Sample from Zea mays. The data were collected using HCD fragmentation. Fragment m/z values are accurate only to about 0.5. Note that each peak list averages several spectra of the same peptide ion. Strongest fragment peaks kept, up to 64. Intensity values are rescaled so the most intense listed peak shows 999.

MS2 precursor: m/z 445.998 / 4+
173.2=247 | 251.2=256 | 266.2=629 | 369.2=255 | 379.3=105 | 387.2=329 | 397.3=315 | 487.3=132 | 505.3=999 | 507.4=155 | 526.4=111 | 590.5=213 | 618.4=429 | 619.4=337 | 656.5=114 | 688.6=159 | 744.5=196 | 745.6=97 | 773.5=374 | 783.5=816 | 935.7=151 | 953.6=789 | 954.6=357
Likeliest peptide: LSNRFPIGLEEQIHK
Confidence in the match: 90%
Calculated monoisotopic mass: 1779.9632 Da
Bond coverage: 4 of 14
Peak identities: 173.2 a2, 266.2 y2-H2O, 379.3 y3-H2O, 397.3 y3, 507.4 y4-H2O, 590.5 a5, 618.4 b5, 783.5 y6, 953.6 y8, 954.6 y8 isotope